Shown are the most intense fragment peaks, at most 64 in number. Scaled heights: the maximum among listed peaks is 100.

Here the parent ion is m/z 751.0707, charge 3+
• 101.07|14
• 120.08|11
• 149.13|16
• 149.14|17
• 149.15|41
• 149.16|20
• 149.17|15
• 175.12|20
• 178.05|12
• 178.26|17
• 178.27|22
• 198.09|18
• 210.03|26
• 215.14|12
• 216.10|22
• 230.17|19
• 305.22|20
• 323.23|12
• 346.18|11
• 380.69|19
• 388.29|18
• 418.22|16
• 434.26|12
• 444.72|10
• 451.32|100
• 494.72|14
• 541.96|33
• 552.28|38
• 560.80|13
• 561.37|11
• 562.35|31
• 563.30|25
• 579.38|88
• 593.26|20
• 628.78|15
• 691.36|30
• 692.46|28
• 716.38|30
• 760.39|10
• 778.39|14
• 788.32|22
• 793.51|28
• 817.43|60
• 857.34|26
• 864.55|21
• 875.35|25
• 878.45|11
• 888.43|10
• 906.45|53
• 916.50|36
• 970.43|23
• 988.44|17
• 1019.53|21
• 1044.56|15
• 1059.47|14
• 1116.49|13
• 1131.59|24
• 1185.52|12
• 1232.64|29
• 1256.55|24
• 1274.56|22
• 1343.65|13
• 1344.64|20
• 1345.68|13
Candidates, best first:
1. TEHGYEASIAGSAIATLQK(tmtpro)	99%
Monoisotopic mass: 2250.1817 Da; Error: +3.8 ppm; Matched intensity: 43%; Bonds covered: 11 of 18; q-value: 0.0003; Organism: Mus musculus; Precursor neutral mass: 2250.190 Da
Annotated peaks: Q immonium at 101.07 | internal-AGS-H2O at 198.09 | internal-AGS at 216.10 | cleaved tag at 305.22 | y1 at 451.32 | b9++ at 494.72 | y2-H2O at 561.37 | y2-NH3 at 562.35 | y2 at 579.38 | b12-H2O++ at 593.26 | b13-H2O++ at 628.78 | y3 at 692.46 | b7 at 788.32 | y4 at 793.51 | b8-H2O at 857.34 | y5 at 864.55 | b8 at 875.35 | b9-H2O at 970.43 | b9 at 988.44 | b10 at 1059.47 | b11 at 1116.49 | b12-H2O at 1185.52 | b13-H2O at 1256.55 | b13 at 1274.56

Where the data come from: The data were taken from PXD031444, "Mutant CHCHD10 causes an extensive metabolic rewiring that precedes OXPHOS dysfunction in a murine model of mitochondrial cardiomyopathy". Sample species: Mus musculus. Sample conditions: material: heart. Digestion protease: trypsin. Fragmentation by HCD; spectra measured on Orbitrap Fusion Lumos.